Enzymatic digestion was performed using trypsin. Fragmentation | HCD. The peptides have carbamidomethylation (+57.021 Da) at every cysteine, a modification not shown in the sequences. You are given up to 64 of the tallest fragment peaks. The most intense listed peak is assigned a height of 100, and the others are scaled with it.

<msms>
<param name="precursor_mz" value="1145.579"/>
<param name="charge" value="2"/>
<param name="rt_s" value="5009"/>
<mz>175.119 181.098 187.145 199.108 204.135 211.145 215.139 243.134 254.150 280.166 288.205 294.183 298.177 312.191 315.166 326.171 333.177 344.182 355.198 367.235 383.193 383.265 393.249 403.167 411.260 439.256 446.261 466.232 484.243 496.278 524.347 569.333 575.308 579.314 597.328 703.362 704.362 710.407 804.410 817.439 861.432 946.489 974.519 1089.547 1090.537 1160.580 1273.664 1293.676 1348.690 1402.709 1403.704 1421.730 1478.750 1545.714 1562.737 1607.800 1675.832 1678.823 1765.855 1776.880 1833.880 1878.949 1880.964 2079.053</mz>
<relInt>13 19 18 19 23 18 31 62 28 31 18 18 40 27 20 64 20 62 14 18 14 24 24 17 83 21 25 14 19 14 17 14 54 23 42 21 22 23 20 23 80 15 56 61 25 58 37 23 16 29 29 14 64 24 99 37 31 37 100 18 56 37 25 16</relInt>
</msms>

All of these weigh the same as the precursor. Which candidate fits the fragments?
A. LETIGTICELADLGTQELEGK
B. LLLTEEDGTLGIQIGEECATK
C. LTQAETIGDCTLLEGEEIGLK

Result: A, LETIGTICELADLGTQELEGK.

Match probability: 99%
Peak annotations: {"204.14": "y2", "215.14": "a2", "243.13": "b2", "315.17": "y3-18", "326.17": "b3-18", "333.18": "y3", "344.18": "b3", "403.17": "int. ICE", "439.26": "b4-18", "446.26": "y4", "496.28": "b5-18", "575.31": "y5", "597.33": "b6-18", "703.36": "y6", "710.41": "b7-18", "804.41": "y7", "861.43": "y8", "974.52": "y9", "1089.55": "y10", "1160.58": "y11", "1273.66": "y12", "1402.71": "y13", "1403.70": "y13 isotope", "1545.71": "y14-17", "1562.74": "y14", "1675.83": "y15", "1776.88": "y16", "1833.88": "y17"}